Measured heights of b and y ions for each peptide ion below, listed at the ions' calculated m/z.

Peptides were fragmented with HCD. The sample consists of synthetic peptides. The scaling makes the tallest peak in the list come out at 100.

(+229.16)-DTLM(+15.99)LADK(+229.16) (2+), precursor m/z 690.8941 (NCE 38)
345.197 54 b1
376.276 100 y1
446.245 30 b2
491.303 16 y2
559.329 25 b3
562.340 20 y3
675.424 13 y4
706.364 5 b4
819.448 2 b5
822.459 1 y5
890.485 1 b6
1005.512 3 b7

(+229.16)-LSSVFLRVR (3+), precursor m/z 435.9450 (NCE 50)
175.119 89 y1
272.190 1 y4++
274.187 26 y2
343.254 80 b1
345.724 2 y5++
395.258 2 y6++
430.288 100 y3
482.290 2 y8++
517.318 65 b3
543.373 2 y4
616.387 8 b4
763.455 1 b5

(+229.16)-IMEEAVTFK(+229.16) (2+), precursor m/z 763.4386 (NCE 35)
343.254 100 b1
376.276 63 y1
474.295 37 b2
523.344 39 y2
603.337 37 b3
624.392 65 y3
723.460 26 y4
732.380 46 b4
794.497 25 y5
803.417 50 b5
902.485 30 b6
923.540 15 y6
1003.533 12 b7
1052.583 13 y7
1150.602 2 b8
1183.623 21 y8

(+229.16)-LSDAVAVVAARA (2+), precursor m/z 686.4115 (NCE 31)
246.156 5 y2
317.193 4 y3
343.254 64 b1
388.230 8 y4
430.286 14 b2
487.299 8 y5
545.313 100 b3
586.367 9 y6
616.350 21 b4
641.888 71 b11++
657.404 21 y7
715.419 22 b5
756.473 15 y8
786.456 32 b6
827.510 80 y9
885.524 30 b7
942.537 10 y10
984.593 13 b8
1029.569 37 y11
1055.630 4 b9

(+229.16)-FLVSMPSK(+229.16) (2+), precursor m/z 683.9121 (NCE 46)
376.276 26 y1
377.239 100 b1
463.308 13 y2
490.323 67 b2
560.361 58 y3
589.391 33 b3
676.423 30 b4
691.401 10 y4
778.433 9 y5
807.464 2 b5
877.501 3 y6
990.586 2 y7

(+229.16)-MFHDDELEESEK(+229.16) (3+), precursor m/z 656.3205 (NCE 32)
296.679 2 y3++
323.173 7 b3++
361.211 3 b1
376.276 24 y1
380.686 15 b4++
438.200 62 b5++
502.721 100 b6++
505.318 15 y2
508.279 9 b2
559.263 27 b7++
592.350 38 y3
623.784 20 b8++
645.338 7 b3
688.306 8 b9++
721.393 33 y4
731.822 1 b10++
760.365 5 b4
850.436 30 y5
875.392 7 b5
963.520 7 y6
1004.435 12 b6
1092.562 2 y7
1117.519 4 b7
1207.589 1 y8
1246.561 2 b8

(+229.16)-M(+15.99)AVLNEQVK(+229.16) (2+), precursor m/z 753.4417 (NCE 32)
376.276 100 y1
377.206 33 b1
448.243 24 b2
475.344 37 y2
547.311 36 b3
603.403 44 y3
660.395 19 b4
732.445 30 y4
774.438 9 b5
846.488 62 y5
903.481 12 b6
959.572 69 y6
1031.539 12 b7
1058.641 28 y7
1129.678 44 y8

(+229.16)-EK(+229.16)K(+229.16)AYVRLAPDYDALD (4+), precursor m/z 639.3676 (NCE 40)
134.045 8 y1
247.129 7 y2
359.213 1 b1
521.671 3 b7+++
537.368 1 b3++
559.366 1 b8+++
572.886 1 b4++
583.045 3 b9+++
653.738 49 b11+++
654.418 25 b5++
703.952 1 b6++
708.092 4 b12+++
746.435 100 b13+++
770.114 7 b14+++
782.003 1 b7++
874.063 2 b9++
980.103 2 b11++
1119.148 6 b13++

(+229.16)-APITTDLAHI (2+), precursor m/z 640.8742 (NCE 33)
269.161 100 y2
301.207 27 b1
340.198 19 y3
453.282 9 y4
511.344 9 b3
568.309 1 y5
575.327 39 b9++
612.392 8 b4
713.440 4 b5
770.404 1 y7
828.466 51 b6
941.551 29 b7
980.541 7 y9
1012.588 83 b8

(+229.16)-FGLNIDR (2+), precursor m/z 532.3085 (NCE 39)
175.119 100 y1
290.146 4 y2
377.239 8 b1
403.230 3 y3
434.260 13 b2
517.273 1 y4
547.344 15 b3
630.357 1 y5
661.387 29 b4
687.378 8 y6
774.471 4 b5
889.498 17 b6

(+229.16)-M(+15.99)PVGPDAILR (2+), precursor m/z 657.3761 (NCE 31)
175.119 18 y1
288.203 2 y2
377.206 29 b1
401.287 1 y3
469.277 3 y9++
472.324 51 y4
573.327 6 b3
630.348 4 b4
684.404 5 y6
741.425 13 y7
840.494 4 y8
842.428 16 b6
913.465 10 b7
937.547 100 y9
1026.549 7 b8
1139.633 5 b9

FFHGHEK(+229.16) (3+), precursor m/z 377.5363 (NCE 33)
295.144 4 b2
313.645 6 b5++
321.692 47 y3++
350.203 62 y4++
376.276 78 y1
418.732 93 y5++
432.203 4 b3
492.267 25 y6++
505.318 100 y2
626.283 2 b5
642.377 45 y3
699.399 76 y4